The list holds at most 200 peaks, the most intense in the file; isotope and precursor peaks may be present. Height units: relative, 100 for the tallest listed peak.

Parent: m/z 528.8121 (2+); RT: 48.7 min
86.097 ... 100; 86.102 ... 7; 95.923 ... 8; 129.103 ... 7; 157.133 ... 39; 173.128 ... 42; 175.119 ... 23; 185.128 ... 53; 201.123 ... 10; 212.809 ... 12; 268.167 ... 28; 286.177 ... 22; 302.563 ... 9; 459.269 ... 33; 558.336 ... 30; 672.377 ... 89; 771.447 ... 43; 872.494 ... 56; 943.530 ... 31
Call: IATVNVNGIR - confident
PTMs: none
Error: +0.9 ppm
Matched intensity: 93%
Cleavages seen: 7 of 9
Neutral mass: 1055.610 Da
Residues the ladder does not order: N7-I9
Annotated peaks:
m/z 86.10: imm L/I
m/z 672.38: y6
m/z 872.49: y8
m/z 185.13: b2
m/z 771.45: y7
m/z 173.13: TV-CO internal
m/z 157.13: a2
m/z 459.27: y4
m/z 943.53: y9
m/z 558.34: y5
m/z 268.17: b3-H2O
m/z 175.12: y1
m/z 286.18: b3
m/z 201.12: TV internal

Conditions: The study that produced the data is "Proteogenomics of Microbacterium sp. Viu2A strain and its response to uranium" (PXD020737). Organism: Microbacterium sp. The sample: strain: Viu2A. The sample was digested using trypsin. Spectrometer: Q Exactive HF.